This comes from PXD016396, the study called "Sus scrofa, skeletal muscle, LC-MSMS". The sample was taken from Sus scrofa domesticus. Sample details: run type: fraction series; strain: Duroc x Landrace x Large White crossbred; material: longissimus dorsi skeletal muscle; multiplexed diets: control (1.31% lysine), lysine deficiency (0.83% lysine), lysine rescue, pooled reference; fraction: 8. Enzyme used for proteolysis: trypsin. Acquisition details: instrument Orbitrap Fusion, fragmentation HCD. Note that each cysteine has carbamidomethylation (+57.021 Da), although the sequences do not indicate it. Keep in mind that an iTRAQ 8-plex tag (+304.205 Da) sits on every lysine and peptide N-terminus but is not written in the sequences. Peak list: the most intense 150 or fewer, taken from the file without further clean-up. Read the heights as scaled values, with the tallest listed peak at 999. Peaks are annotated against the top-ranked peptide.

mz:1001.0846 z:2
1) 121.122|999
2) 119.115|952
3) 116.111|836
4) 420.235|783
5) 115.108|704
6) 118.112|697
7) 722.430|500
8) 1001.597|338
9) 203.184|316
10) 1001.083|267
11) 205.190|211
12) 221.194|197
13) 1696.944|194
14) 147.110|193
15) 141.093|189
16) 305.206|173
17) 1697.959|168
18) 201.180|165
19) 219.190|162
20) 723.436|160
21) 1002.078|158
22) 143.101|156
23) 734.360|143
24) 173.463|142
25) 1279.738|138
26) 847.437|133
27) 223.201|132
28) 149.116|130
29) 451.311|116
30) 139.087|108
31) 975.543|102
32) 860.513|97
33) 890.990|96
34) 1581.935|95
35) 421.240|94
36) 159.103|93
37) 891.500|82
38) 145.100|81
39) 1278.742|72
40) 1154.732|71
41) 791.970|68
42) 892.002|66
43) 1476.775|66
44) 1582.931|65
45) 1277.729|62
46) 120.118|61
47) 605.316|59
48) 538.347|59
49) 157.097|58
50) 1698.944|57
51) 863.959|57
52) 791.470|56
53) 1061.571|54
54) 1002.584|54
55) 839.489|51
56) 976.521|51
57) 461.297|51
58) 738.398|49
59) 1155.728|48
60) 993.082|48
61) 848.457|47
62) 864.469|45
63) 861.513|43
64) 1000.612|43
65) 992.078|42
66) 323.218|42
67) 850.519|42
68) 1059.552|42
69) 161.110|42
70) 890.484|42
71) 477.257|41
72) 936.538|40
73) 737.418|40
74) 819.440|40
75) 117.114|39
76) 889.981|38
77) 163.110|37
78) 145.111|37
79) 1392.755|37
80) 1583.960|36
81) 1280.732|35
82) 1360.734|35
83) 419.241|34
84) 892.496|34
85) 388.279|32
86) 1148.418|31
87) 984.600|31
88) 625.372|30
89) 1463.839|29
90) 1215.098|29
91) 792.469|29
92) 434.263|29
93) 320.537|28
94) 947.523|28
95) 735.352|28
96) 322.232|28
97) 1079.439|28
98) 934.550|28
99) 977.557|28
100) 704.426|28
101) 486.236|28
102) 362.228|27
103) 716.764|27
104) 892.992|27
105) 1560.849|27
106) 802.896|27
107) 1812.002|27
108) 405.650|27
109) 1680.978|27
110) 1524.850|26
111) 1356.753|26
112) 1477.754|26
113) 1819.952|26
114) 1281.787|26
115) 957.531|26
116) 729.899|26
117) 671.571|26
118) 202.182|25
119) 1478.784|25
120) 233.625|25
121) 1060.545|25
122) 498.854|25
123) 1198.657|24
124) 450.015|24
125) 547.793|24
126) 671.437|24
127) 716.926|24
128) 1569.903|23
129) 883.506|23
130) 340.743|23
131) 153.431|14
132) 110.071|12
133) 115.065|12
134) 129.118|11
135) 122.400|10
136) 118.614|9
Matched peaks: 451.311 y1 +K; 538.347 y2 +S; 625.372 y3 +S; 722.430 y4 +P; 1154.732 y5 +K; 1581.935 y9; 791.470 y9++; 420.235 b1 +N(+0.98); 477.257 b2 +G; 605.316 b3 +Q; 734.360 b4 +E; 847.437 b5 +I; 1279.738 b6 +K; 1463.839 b8 +PS; 704.426 y4-H2O; 819.440 a5; 992.078 prec-H2O++; 1001.083 prec++; 115.108 tag reporter; 116.111 tag reporter; 117.114 tag reporter; 118.112 tag reporter; 119.115 tag reporter; 120.118 tag reporter; 121.122 tag reporter; 421.240 b1 iso1; 723.436 y4 iso1; 791.970 y9++ iso1; 792.469 y9++ iso2; 1155.728 y5 iso1; 1280.732 b6 iso1; 1582.931 y9 iso1
Matches:
#1 N(+0.98)GQEIKPSSK, probability 99%
Modifications: deamidation on N1
Molecular formula: C66[13C]21H149N22[15N]3O27
Calculated mass: 2000.1670 Da
Mass error: -6.2 ppm
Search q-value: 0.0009
Measured neutral mass: 2000.155 Da